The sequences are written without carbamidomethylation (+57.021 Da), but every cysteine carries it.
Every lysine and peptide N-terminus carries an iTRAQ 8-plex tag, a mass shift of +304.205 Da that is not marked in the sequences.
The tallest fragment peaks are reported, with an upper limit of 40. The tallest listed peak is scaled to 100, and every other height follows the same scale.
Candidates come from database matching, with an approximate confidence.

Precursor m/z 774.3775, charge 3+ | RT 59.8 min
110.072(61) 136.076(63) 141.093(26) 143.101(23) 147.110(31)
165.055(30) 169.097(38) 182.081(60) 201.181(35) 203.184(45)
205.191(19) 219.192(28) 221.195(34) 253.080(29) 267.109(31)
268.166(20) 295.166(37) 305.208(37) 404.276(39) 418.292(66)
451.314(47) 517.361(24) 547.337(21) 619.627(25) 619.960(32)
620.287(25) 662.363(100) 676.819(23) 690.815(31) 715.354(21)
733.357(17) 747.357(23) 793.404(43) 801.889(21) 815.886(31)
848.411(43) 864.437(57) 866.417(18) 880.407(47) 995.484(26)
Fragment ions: 662.363: b3; 418.292: b1; 136.076: immonium Y; 110.072: immonium H; 182.081: y1; 864.437: b5; 880.407: b12^2+; 793.404: b4; 169.097: internal-PA; 295.166: y2; 267.109: internal-HE; 815.886: b11^2+; 690.815: b9^2+; 995.484: b6; 747.357: b10^2+; 547.337: b2; 268.166: internal-PAV
Candidates:
- IEDMAMM(+15.99)THLHEPAVLY [fairly high, 90%]
- IEDMAMMTH(+15.99)LHEPAVLY [very low, 5%]
These differ only in where the modification sits.
Modified residues: oxidation on M7
Share of listed intensity explained: 53%
Backbone bonds with an ion: 12 of 16
Peptide ends: one end was not made by the enzyme
Stretches of unproven order: M7-H9, P13-V15

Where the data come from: Species of origin: Sus scrofa domesticus. Conditions of this sample: run type: fraction series; strain: Duroc x Landrace x Large White crossbred; material: longissimus dorsi skeletal muscle; multiplexed diets: control (1.31% lysine), lysine deficiency (0.83% lysine), lysine rescue, pooled reference; fraction: 14. Proteins were cut into peptides with trypsin. Fragmentation: HCD; instrument: Orbitrap Fusion.